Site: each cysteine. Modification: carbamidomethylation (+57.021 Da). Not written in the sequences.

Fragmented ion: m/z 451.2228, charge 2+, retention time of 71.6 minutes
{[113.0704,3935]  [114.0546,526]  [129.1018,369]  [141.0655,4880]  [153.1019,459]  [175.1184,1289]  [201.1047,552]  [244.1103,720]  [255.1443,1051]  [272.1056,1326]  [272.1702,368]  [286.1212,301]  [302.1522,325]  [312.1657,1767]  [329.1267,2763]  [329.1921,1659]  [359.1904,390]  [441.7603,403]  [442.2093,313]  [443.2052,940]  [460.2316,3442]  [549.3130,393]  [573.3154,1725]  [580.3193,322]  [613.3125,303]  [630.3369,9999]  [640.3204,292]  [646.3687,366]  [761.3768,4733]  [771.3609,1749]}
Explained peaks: 113.0704 [a1]; 141.0655 [b1]; 175.1184 [y1]; 244.1103 [a2]; 255.1443 [y2-NH3]; 272.1056 [b2]; 272.1702 [y2]; 286.1212 [int(MGP)]; 302.1522 [int(MGL)]; 312.1657 [y3-NH3]; 329.1267 [b3]; 329.1921 [y3]; 442.2093 [b4]; 443.2052 [y4-NH3]; 460.2316 [y4]; 573.3154 [y5]; 613.3125 [y6-NH3]; 630.3369 [y6]; 761.3768 [y7]
Leading candidate: (+43.01)-PMGLMGPR, probability 0.99
Chemical formula: C37H64N12O10S2
Calculated monoisotopic mass: 900.4310 Da
Precursor mass error: +0.1 ppm
Measured neutral mass: 900.431 Da
Residues whose order the peaks leave open: none

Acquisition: The analysed material came from Homo sapiens. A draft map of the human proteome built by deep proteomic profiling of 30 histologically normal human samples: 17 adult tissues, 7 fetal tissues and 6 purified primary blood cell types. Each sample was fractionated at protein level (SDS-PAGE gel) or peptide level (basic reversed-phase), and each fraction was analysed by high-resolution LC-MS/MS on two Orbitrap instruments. Experimental condition: clinical group: histologically normal; time: adult; material: spinal cord; extract: basic reversed-phase peptide fractionation; method: basic reversed-phase fractionation, LTQ Orbitrap Elite; fraction: 23. Which fragmentation method? HCD.